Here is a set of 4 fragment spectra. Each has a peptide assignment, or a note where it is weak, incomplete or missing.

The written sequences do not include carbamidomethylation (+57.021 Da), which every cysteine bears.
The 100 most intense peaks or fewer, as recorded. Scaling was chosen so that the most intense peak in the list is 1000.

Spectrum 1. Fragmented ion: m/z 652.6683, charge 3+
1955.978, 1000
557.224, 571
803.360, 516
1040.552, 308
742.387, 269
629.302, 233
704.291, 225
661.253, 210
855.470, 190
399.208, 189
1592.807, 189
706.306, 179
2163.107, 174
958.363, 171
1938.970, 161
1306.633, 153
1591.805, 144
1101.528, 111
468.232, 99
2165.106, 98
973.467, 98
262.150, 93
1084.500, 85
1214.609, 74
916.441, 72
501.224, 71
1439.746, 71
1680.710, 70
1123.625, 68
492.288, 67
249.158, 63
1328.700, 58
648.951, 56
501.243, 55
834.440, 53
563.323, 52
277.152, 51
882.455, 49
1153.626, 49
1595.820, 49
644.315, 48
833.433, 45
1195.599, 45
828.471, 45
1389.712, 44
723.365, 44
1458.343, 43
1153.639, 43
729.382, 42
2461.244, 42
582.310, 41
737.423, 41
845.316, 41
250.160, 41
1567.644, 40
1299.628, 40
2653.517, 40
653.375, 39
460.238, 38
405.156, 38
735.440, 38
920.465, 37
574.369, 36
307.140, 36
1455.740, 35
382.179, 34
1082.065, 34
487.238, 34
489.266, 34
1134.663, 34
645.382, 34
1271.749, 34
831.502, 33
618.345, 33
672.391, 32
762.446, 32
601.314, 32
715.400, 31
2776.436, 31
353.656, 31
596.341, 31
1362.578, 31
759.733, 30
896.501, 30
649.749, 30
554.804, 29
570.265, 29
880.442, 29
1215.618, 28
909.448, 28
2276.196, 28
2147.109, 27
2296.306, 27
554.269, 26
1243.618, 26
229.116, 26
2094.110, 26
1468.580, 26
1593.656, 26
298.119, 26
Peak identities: none made
Best hit: unknown

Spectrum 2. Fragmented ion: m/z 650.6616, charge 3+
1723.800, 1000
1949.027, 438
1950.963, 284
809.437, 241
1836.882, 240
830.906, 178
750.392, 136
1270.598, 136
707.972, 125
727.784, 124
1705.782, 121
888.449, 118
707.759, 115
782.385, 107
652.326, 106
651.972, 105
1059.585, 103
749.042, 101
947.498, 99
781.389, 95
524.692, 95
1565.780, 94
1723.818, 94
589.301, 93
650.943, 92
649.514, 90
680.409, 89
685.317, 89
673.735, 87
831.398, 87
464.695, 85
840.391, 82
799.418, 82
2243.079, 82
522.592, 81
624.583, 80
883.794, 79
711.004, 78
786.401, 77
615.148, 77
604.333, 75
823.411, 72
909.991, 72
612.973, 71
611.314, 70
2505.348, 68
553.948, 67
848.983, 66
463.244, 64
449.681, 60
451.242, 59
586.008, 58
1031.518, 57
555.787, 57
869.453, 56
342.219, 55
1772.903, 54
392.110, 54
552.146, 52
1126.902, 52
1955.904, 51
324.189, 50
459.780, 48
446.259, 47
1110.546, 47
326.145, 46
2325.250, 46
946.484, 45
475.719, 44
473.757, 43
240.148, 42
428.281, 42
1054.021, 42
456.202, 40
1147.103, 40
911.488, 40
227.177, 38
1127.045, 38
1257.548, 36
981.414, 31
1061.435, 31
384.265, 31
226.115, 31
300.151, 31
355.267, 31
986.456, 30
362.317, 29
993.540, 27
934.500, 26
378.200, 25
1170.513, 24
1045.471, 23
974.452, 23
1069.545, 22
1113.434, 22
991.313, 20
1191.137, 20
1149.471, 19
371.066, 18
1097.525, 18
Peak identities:
- y14, 1723.800
- y7, 809.437
- y15, 1836.882
- y13-CH4SO++, 750.392
- b10, 1270.598
- y14-H2O, 1705.782
- y13++, 782.385
- y9, 1059.585
- y6, 680.409
- int M(ox)ED, 392.110
- int CM(ox)ED, 552.146
- y8, 946.484
- y8++, 473.757
- b2, 227.177
- b8-H2O, 986.456
- int IYT, 378.200
Best hit: IICM(ox)EDLIHEIYTVGK, probability 60% or other, probability 40%

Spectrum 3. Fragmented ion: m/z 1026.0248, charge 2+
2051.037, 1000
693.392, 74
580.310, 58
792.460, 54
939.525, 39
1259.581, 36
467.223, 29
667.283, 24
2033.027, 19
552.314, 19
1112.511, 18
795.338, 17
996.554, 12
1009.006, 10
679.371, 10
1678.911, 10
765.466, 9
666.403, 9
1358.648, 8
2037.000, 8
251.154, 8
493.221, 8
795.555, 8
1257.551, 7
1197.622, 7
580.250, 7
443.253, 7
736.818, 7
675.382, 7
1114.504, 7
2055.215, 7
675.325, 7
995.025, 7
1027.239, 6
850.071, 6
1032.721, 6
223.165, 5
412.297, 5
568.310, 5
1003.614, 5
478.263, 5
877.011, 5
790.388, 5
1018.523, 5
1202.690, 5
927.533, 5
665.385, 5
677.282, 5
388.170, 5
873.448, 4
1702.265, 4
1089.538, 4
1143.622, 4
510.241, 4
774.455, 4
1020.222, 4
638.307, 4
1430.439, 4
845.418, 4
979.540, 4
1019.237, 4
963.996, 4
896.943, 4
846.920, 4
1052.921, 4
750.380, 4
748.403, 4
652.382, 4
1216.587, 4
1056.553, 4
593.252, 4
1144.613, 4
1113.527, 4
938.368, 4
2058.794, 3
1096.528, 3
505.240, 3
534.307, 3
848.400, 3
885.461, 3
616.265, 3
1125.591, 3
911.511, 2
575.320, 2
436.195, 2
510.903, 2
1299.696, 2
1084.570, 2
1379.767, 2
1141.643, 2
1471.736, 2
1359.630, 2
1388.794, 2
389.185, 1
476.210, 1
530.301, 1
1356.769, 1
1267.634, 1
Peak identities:
- parent, 2051.037
- b6, 693.392
- b5, 580.310
- b7, 792.460
- b8, 939.525
- y11, 1259.581
- b4, 467.223
- y6, 667.283
- a5, 552.314
- y10, 1112.511
- y7, 795.338
- b9, 996.554
- y12, 1358.648
- b2, 251.154
- y4, 493.221
- y5, 580.250
- b6-H2O, 675.382
- b10, 1143.622
- b7-H2O, 774.455
- y3, 436.195
- y13, 1471.736
Best hit: HITDLLVFGFLQSSGCTR, probability 90%
Calculated mass: 2050.0306 Da | Source protein: BH3-interacting domain death agonist (Bid, P70444) | Residues: 15-32

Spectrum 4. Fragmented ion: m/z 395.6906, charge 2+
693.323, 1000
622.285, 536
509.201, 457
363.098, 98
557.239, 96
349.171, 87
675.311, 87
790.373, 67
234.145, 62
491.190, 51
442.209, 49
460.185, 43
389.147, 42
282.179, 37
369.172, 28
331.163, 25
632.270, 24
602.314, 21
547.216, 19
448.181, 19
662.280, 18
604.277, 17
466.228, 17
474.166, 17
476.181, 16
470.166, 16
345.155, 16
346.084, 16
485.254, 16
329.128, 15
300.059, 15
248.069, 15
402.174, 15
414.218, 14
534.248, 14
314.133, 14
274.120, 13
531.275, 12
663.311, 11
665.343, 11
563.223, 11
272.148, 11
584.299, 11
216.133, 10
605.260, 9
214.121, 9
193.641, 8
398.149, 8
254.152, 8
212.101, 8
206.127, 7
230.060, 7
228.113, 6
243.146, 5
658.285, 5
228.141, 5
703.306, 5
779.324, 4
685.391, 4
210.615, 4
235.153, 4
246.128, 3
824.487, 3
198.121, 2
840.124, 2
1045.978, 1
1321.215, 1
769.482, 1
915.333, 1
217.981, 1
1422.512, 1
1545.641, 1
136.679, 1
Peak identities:
- y6, 693.323
- y5, 622.285
- y4, 509.201
- int CDS, 363.098
- b5, 557.239
- y3, 349.171
- y6-H2O, 675.311
- parent, 790.373
- y2, 234.145
- y4-H2O, 491.190
- b4, 442.209
- int ALCD, 460.185
- int LCD, 389.147
- b3, 282.179
- y3-H2O, 331.163
- y5-H2O, 604.277
- int LCDS, 476.181
- a4, 414.218
- int LC, 274.120
- y2-H2O, 216.133
- y5-NH3, 605.260
- int LC-CO, 246.128
Best hit: PALCDSK, probability 99%
Calculated mass: 789.3691 Da | Source protein: DNA repair nuclease/redox regulator APEX1 (Apex1, P28352) | Residues: 292-298

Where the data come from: This one is from Mus musculus. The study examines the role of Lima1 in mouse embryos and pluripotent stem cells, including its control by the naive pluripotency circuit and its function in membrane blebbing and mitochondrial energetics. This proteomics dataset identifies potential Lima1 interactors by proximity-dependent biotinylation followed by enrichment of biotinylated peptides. Proteins were subjected to digestion with trypsin. Spectra from timsTOF Pro. Fragment peaks have been charge-reduced to 1+ wherever their charge could be determined.